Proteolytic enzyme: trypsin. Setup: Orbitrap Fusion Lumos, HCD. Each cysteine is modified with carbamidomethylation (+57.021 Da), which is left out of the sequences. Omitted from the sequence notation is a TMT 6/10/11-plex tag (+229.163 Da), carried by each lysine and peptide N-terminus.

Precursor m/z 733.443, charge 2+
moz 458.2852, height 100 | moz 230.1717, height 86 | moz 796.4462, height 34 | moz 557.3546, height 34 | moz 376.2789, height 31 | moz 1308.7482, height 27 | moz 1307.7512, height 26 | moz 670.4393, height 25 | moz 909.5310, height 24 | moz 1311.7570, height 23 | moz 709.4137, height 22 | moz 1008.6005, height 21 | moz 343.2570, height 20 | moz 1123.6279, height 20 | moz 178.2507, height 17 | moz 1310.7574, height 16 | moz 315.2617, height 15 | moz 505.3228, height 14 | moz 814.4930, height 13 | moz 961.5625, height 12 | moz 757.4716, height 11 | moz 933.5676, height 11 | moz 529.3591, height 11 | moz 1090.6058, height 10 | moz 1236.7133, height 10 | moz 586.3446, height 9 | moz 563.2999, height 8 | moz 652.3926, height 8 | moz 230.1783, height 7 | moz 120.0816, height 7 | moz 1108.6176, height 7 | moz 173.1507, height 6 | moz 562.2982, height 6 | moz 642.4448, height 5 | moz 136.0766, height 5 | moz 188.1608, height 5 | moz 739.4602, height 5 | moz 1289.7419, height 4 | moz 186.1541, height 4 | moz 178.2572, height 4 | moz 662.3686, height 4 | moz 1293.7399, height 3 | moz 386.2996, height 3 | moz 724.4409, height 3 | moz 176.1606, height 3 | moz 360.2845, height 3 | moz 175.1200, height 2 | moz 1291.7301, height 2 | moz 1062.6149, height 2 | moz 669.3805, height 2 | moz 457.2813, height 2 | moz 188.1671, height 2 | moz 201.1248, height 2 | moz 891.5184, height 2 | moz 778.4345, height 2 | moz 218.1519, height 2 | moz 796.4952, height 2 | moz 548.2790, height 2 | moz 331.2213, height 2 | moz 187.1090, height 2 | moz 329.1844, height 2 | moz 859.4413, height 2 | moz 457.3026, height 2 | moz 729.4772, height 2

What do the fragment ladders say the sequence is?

The neutral mass calculated from the precursor m/z 733.443 and charge 2+ is 1464.871 Da.

y series, read from the C-terminus, starting from water plus a proton (19.018):
y1 376.2789: +357.2611 = K(+229.16)
y2 505.3228: +129.0439 = E
y3 652.3926: +147.0698 = F
y4 709.4137: +57.0211 = G
y5 796.4462: +87.0325 = S
y6 909.5310: +113.0848 = L/I
y7 1008.6005: +99.0695 = V
y8 1123.6279: +115.0274 = D
Between the last y ion and the whole peptide (MH+): 342.25 = L/I with the terminal +229.16

Beginning at a proton (1.007), read the b ions from the N-terminus:
b1 343.2570: +342.2497 = L/I with the terminal +229.16
b2 458.2852: +115.0282 = D
b3 557.3546: +99.0694 = V
b4 670.4393: +113.0847 = L/I
b5 757.4716: +87.0323 = S
b6 814.4930: +57.0214 = G
b7 961.5625: +147.0695 = F
b8 1090.6058: +129.0433 = E
Taking water and the last b ion from MH+ leaves 357.26 = K(+229.16)

The sequence assigned to this spectrum is LDVLSGFEK, and its computed mass is 1464.859 Da. The steps do not tell L from I, so the letters chosen there are not shown by the ladders.

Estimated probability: 0.99
Peak annotations: 120.0816 = Imm-F; 201.1248 = internal LS; 230.1717 = intact tag; 315.2617 = a1; 343.2570 = b1; 376.2789 = y1; 458.2852 = b2; 505.3228 = y2; 529.3591 = a3; 557.3546 = b3; 642.4448 = a4; 652.3926 = y3; 670.4393 = b4; 709.4137 = y4; 724.4409 = parent-H2O^2; 729.4772 = a5; 739.4602 = b5-H2O; 757.4716 = b5; 778.4345 = y5-H2O; 796.4462 = y5; 814.4930 = b6; 891.5184 = y6-H2O; 909.5310 = y6; 933.5676 = a7; 961.5625 = b7; 1008.6005 = y7; 1062.6149 = a8; 1090.6058 = b8; 1123.6279 = y8